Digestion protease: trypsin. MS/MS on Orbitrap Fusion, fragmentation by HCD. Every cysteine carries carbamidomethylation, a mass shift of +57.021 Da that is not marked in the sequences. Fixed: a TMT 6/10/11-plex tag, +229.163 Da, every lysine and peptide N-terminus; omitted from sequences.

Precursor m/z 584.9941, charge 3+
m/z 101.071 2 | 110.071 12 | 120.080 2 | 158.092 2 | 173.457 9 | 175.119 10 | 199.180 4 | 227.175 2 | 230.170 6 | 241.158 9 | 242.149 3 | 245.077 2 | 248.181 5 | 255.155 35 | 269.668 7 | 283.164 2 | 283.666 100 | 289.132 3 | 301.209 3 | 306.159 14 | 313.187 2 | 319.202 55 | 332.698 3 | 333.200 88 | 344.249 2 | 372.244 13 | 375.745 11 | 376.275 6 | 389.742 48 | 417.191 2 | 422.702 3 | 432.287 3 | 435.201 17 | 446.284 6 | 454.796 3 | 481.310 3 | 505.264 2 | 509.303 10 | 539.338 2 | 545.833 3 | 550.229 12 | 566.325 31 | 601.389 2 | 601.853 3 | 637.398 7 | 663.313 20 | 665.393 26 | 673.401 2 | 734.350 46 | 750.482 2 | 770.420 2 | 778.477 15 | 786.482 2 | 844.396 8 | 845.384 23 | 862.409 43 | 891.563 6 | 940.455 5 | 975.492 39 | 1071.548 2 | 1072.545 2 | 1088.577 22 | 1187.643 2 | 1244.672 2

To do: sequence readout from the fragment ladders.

Since the precursor at m/z 584.9941 has charge 3+, its neutral mass is 1751.960 Da.

From a start of water plus a proton (19.018), the y ions read from the C-terminal end:
y1 175.119: +156.101 = R
y2 306.159: +131.040 = M
y3 435.201: +129.042 = E
y4 550.229: +115.028 = D
y5 663.313: +113.084 = L/I
y6 734.350: +71.037 = A
y7 862.409: +128.059 = Q
y8 975.492: +113.083 = L/I
y9 1088.577: +113.085 = L/I
y10 1187.643: +99.066 = V
y11 1244.672: +57.029 = G
Intact peptide (MH+) less the final y ion: 508.30 = a stretch that the mass alone does not identify

The b ladder begins at 1.007 (a proton) and is read from the N-terminus:
b1 301.209: +300.202 = A with the terminal +229.16
b2 372.244: +71.035 = A
b3 509.303: +137.059 = H
b4 566.325: +57.022 = G
b5 665.393: +99.068 = V
b6 778.477: +113.084 = L/I
b7 891.563: +113.086 = L/I

Matched peptide: AAHGVLLQALDEMR. Calculated mass: 1751.956 Da. Telling L from I takes more than these masses.

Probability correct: 0.99
Fragment matches:
  101.071 immonium Q
  110.071 immonium H
  158.092 y1-NH3
  175.119 y1
  199.180 internal LL-CO
  227.175 internal LL
  230.170 whole tag
  242.149 internal LQ
  245.077 internal DE
  255.155 b3^2+
  283.666 b4^2+
  289.132 y2-NH3
  301.209 b1
  306.159 y2
  313.187 internal LQA
  333.200 b5^2+
  344.249 a2
  372.244 b2
  389.742 b6^2+
  417.191 y3-H2O
  422.702 y7-H2O^2+
  435.201 y3
  446.284 b7^2+
  481.310 a3
  509.303 b3
  545.833 b9^2+
  550.229 y4
  566.325 b4
  637.398 a5
  663.313 y5
  665.393 b5
  734.350 y6
  750.482 a6
  778.477 b6
  844.396 y7-H2O
  845.384 y7-NH3
  862.409 y7
  891.563 b7
  975.492 y8
  1071.548 y9-NH3
  1072.545 y9-NH3 isotope
  1088.577 y9
  1187.643 y10
  1244.672 y11